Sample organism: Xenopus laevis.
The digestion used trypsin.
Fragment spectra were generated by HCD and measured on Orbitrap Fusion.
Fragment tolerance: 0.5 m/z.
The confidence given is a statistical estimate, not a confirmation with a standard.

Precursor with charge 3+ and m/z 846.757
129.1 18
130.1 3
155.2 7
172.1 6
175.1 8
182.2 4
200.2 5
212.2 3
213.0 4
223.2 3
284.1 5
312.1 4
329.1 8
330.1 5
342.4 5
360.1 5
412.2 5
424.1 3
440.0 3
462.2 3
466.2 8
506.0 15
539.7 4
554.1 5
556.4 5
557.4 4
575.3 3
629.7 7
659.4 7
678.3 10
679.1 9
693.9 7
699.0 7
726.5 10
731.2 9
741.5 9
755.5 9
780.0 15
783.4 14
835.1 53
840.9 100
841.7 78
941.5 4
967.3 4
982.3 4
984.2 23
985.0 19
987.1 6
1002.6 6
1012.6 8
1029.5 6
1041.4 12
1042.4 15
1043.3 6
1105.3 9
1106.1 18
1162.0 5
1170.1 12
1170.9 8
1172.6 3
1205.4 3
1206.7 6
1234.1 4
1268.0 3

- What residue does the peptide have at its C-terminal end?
  R = arginine.

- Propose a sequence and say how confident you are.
  QAEQDGKLEEERLAAESITHGAR
Assignment confidence: 0.99
Not ruled out: none close

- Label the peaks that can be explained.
  172.1 a2
175.1 y1
182.2 b2-H2O
200.2 b2
312.1 b3-NH3
329.1 b3
741.5 y7
835.1 y15++ or b15++
840.9 precursor-H2O+++
941.5 y9
984.2 y18++
1012.6 y10
1170.1 y21++

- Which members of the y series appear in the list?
  y1, y7, y9, y10, y18 and y21.